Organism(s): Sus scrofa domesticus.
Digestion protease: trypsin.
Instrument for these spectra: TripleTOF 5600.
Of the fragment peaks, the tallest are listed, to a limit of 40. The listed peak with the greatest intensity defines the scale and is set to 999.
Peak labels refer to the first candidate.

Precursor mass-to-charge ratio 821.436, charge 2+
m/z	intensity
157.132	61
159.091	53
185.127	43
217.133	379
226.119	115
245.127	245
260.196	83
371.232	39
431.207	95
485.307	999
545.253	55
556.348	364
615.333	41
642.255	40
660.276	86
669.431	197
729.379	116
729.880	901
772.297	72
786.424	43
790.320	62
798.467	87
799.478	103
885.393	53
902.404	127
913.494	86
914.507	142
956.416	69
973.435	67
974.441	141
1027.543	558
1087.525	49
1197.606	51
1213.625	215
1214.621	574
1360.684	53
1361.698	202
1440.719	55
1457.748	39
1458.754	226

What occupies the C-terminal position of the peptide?
K, that is, lysine.

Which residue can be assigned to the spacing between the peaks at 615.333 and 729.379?
The spacing of 114.046 matches asparagine (N), whose residue mass is 114.043.

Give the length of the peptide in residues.
Peptide length = 14 residues.

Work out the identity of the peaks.
260.196 → y2
485.307 → y4
556.348 → y5
669.431 → y6
798.467 → y7
913.494 → y8
1027.543 → y9
1213.625 → y10
1360.684 → y11
1457.748 → y12
185.127 → b2
615.333 → b5
729.379 → b6
973.435 → b8
371.232 → y3-NH3
1440.719 → y12-NH3
956.416 → b8-NH3
157.132 → a2
217.133 → int PF-CO
226.119 → int PQ
245.127 → int PF
431.207 → int PFW
545.253 → int PFWN
660.276 → int PFWND
159.091 → immonium W

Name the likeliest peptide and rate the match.
ALPFWNDEIAPQIK
Confidence: secure

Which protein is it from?
Phosphoglycerate mutase (PGAM2, B5KJG2), residues 163 to 176 (shared; other genes: 1).

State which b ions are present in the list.
b2, b5, b6 and b8.